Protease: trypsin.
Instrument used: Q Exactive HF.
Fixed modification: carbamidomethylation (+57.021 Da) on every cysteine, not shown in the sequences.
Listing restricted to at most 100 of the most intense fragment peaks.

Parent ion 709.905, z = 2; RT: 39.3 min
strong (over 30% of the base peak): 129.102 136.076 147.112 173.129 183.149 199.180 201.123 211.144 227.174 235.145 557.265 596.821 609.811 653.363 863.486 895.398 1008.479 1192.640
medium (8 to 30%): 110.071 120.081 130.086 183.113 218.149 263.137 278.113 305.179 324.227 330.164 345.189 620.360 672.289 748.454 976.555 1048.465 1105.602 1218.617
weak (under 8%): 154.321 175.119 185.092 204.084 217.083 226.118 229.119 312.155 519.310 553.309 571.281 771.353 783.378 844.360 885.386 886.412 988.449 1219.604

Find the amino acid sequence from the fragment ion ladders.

Given a precursor m/z of 709.905 and a charge of 2+, the neutral mass equals 1417.795 Da.

Take water plus a proton (19.018) as the start and read the y series from the C-terminus:
y1 147.112: +128.094 = K
y2 218.149: +71.037 = A
y3 305.179: +87.030 = S
y5 519.310: +214.131 = a gap consistent with L/I + T
y6 620.360: +101.050 = T
y7 748.454: +128.094 = K
y8 863.486: +115.032 = D
y9 976.555: +113.069 = L/I
y10 1105.602: +129.047 = E
y11 1192.640: +87.038 = S
Delta mass, final y ion to intact peptide (MH+): 226.16 = possibly L/I + L/I

Together the steps give {226.16}SELDKT{214.131}SAK, with each open stretch written as its mass. L stands for leucine or isoleucine, which have the same mass.

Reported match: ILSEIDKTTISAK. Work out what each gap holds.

Gap 226.16 -> IL (226.168)
Gap 214.131 -> TI (214.132)
Calculated mass 1417.803 Da; observed 1417.795 Da.

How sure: probable
Ions assigned: 199.18 -> a2+; 1192.64 -> y11+; 129.10 -> y1-H2O+; 596.82 -> y11++; 227.17 -> b2+; 653.36 -> y12++; 863.49 -> y8+; 147.11 -> y1+; 201.12 -> y2-NH3+; 305.18 -> y3+; 130.09 -> y1-NH3+; 976.56 -> y9+; 748.45 -> y7+; 330.16 -> internal-LSE; 620.36 -> y6+; 1105.60 -> y10+; 218.15 -> y2+; 229.12 -> internal-ID; 553.31 -> y10++; 217.08 -> internal-SE; 312.16 -> internal-LSE-H2O; 519.31 -> y5+